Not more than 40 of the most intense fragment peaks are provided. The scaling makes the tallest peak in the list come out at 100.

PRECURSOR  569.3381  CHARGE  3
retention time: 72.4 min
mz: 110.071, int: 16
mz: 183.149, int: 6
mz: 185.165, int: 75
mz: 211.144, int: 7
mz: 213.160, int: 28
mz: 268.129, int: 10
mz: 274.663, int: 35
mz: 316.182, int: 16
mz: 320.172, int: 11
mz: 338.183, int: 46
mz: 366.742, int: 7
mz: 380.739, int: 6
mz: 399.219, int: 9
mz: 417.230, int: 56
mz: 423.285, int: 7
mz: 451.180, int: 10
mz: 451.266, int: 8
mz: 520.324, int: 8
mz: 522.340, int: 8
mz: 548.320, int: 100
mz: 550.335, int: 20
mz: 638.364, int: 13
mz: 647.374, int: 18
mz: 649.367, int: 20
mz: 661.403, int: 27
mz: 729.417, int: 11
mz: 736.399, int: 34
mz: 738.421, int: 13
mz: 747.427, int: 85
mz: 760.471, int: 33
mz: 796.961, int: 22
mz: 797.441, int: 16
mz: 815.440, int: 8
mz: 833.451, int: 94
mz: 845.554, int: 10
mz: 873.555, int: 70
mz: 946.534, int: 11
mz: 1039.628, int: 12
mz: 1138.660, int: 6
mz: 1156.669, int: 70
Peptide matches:
1. LVSLHPLLPSTPIYR (0.99)
Modified residues: none
Formula: C81H132N20O20
Bond coverage: 11 of 14
Precursor neutral mass: 1704.992 Da
Peak labels:
- 110.07: H immonium
- 183.15: int PL-28
- 185.17: a2
- 211.14: int PL
- 213.16: b2
- 274.66: y4^2
- 316.18: y5-18^2
- 320.17: y2-18
- 338.18: y2
- 380.74: b7^2
- 417.23: y7^2
- 451.27: y3
- 520.32: b10-18^2
- 522.34: a5
- 548.32: y4
- 550.34: b5
- 638.36: y11-18^2
- 647.37: y11^2
- 649.37: y5
- 736.40: y6
- 738.42: y13-18^2
- 747.43: y13^2
- 760.47: b7
- 796.96: y14^2
- 815.44: y7-18
- 833.45: y7
- 873.56: b8
- 946.53: y8
- 1039.63: b10-18
- 1138.66: y10-18
- 1156.67: y10

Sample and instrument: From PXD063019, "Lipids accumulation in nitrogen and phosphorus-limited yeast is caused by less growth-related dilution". Species in the dataset: Yarrowia lipolytica and Rhodotorula toruloides. Experimental condition: strain: IFO0880; material: cells; method: label-free data-dependent acquisition, Orbitrap Fusion Lumos. The protein sample was treated with trypsin for digestion. Frag. method: HCD.